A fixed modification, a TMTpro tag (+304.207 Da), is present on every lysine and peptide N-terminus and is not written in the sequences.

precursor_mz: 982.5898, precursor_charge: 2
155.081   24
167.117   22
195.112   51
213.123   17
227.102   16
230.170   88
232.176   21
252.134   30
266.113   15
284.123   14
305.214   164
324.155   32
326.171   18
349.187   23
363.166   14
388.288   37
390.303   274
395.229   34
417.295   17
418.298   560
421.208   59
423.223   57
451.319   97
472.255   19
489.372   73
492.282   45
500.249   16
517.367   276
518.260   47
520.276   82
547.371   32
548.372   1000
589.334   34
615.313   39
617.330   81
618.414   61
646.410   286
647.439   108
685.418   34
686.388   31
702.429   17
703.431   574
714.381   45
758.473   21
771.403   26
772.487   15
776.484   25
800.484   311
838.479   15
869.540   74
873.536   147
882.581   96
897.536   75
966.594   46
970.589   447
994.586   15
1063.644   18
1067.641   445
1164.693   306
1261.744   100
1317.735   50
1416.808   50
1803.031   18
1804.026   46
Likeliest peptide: LVEGPPPPPEVPK 0.99
Mods: only the fixed ones
Elemental formula: C80[13C]14H152N16[15N]4O24
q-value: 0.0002
From protein: Large ribosomal subunit protein uL22m (Mrpl22, Q8BU88)
Residues: 172-184
Taxon: Mus musculus
Measured neutral mass: 1963.165 Da
Labelled peaks: 548.372 is y2, 703.431 is b4, 418.298 is b1, 970.589 is y6, 1067.641 is y7, 800.484 is b5, 1164.693 is y8, 646.410 is b3, 517.367 is b2, 390.303 is a1, 305.214 is tag ion, 873.536 is y5, 647.439 is y3, 1261.744 is y9, 451.319 is y1, 520.276 is int PPPEV, 617.330 is int PPPPEV, 897.536 is b6, 869.540 is a6, 489.372 is a2, 618.414 is a3, 421.208 is int PPPE, 423.223 is int PPEV, 195.112 is int PP, 1317.735 is b10, 1416.808 is b11, 518.260 is int PPPPE, 966.594 is a7, 615.313 is int PPPPPE, 685.418 is b4-H2O, 324.155 is int PPE, 252.134 is int GPP, 776.484 is y4, 155.081 is int GP, 349.187 is int GPPP, 167.117 is int PP-CO, 758.473 is y4-H2O, 326.171 is int PEV, 227.102 is int PE, 772.487 is a5, 994.586 is b7, 266.113 is int EGP-H2O, 284.123 is int EGP

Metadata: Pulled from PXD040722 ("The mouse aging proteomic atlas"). Sample source (organism): Mus musculus. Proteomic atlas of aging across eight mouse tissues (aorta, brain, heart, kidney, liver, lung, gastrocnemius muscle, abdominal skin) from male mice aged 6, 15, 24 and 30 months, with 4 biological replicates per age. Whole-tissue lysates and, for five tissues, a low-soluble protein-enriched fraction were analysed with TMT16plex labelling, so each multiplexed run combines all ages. Sample details: strain: C57BL/6J; genotype: wild type; mixed in run: ages 6, 15, 24 and 30 months. Digestion enzyme: trypsin. Note that the instrument was Orbitrap Fusion Lumos.